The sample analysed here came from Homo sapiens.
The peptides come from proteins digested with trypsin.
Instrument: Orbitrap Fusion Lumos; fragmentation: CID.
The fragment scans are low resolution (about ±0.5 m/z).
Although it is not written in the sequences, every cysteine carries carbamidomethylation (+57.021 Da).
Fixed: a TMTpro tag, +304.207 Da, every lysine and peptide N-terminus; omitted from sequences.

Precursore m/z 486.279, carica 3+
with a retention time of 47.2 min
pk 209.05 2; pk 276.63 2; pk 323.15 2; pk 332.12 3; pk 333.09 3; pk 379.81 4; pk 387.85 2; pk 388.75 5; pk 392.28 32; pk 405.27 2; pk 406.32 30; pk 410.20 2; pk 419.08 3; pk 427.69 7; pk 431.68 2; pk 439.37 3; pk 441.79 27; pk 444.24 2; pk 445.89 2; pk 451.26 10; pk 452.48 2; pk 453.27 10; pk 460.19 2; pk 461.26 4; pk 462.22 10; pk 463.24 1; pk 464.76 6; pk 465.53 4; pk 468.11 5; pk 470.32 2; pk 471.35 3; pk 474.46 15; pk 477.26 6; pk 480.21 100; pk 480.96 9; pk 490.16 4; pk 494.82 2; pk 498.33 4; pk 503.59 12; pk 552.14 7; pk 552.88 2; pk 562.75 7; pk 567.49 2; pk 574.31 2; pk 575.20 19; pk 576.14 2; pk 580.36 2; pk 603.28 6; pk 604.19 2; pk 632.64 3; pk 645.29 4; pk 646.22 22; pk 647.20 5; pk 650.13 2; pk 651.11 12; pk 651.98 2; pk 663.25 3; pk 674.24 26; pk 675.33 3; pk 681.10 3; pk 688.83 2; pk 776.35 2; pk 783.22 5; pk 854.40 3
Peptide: NALAHALQ[+0.9840]SAR (prob. 0.98)
Elemental formula: C56[13C]7H106N18[15N]2O19
Calculated mass: 1455.8119 Da
Backbone bonds with an ion: 7 of 10
Measured neutral mass: 1455.815 Da
Interpreted peaks: 333.09 = y3 | 392.28 = y7++ | 406.32 = b5++ | 427.69 = y8++ | 441.79 = b6++ | 462.22 = y4 or a2 | 480.21 = precursor-H2O+++ | 490.16 = b2 | 498.33 = b7++ | 562.75 = b8++ | 575.20 = y5 | 576.14 = y5 M+1 | 603.28 = b3 | 604.19 = b3 M+1 | 646.22 = y6 | 647.20 = y6 M+1 | 674.24 = b4 | 675.33 = b4 M+1 | 783.22 = y7 | 854.40 = y8